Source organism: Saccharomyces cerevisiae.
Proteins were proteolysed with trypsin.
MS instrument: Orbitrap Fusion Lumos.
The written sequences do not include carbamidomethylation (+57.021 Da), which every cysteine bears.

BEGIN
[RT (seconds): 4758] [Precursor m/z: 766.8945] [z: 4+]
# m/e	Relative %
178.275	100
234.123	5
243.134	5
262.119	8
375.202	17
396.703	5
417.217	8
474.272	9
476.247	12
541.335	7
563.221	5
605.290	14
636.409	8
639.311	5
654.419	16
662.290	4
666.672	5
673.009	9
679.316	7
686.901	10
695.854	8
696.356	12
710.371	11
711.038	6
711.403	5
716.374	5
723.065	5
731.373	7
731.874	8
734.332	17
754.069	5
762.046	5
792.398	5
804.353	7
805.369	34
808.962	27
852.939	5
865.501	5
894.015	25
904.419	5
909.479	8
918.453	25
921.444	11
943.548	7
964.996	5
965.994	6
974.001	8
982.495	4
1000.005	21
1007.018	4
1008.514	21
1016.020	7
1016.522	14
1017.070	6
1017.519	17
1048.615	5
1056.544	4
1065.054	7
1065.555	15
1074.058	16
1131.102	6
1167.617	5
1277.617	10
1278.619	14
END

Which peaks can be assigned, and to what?
375.202  y3+
476.247  y4+
605.290  y5+
734.332  y6+
805.369  y7+
918.453  y8+
1016.020  y18++
679.316  b6+
792.398  b7+
396.703  b7++
921.444  b8+
710.371  b13++
852.939  b15++
909.479  b16++
974.001  b17++
1017.519  b18++
1074.058  b19++
716.374  b19+++
754.069  b20+++
1007.018  y18-H2O++
563.221  b5-NH3+
662.290  b6-NH3+
904.419  b8-NH3+
1016.522  b9-H2O+
964.996  b17-H2O++
1008.514  b18-H2O++
1065.054  b19-H2O++
1065.555  b19-NH3++
243.134  int(LE)

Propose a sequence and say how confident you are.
{"QHENAVLELGTVQREIESLIAEETNNK": "99%"}